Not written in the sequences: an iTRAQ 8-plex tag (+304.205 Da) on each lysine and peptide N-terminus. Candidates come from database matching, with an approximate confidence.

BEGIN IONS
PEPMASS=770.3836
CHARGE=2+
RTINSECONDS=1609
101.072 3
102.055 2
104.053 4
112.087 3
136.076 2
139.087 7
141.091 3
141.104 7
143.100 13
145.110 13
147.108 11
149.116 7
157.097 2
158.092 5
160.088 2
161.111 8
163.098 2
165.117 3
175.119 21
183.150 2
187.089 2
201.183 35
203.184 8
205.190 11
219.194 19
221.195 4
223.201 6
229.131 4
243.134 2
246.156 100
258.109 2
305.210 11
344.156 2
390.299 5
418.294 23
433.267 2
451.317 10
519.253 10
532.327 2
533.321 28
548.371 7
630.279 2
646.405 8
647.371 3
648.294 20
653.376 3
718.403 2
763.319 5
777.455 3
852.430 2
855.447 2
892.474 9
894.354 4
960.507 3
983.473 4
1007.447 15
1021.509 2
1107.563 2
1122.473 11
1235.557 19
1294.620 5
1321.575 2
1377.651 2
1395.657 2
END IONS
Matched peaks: y(1) +R at 175.119, y(2) +A at 246.156, y(5) +GTD at 519.253, y(6) +E at 648.294, y(7) +D at 763.319, y(8) +M at 894.354, y(9) +L at 1007.447, y(10) +D at 1122.473, b(1) +L at 418.294, b(2) +D at 533.321, b(3) +L at 646.405, b(4) +M at 777.455, b(5) +D at 892.474, b(6) +E at 1021.509, b(9) +GTD at 1294.620, y(1)-NH3 at 158.092, y(2)-NH3 at 229.131, y(3)-NH3 at 344.156, y(6)-H2O at 630.279, a(1) at 390.299, Imm-E at 102.055, Imm-M at 104.053, Imm-R-NH3 at 112.087, intact tag at 305.210
Proposed sequence: LDLMDEGTDAR
Est. probability: 0.99
Mods: only the fixed ones
Calculated monoisotopic mass: 1538.7553 Da
Precursor mass error: -1.7 ppm
Cleavages seen: 8 of 10
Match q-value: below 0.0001
Precursor neutral mass: 1538.753 Da
Residues whose order the peaks leave open: G7-D9

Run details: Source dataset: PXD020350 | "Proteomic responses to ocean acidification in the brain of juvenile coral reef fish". Taxon: Acanthochromis polyacanthus. Sample conditions: material: whole brain; time: juvenile, 5 weeks old; extract: protein, tryptic peptides, SCX fractionated; mixed channels: control and elevated CO2 (short-term, long-term, inter-generational) for sensitive and tolerant parental phenotypes. Digestion protease: trypsin. The measurements were made on Q Exactive HF.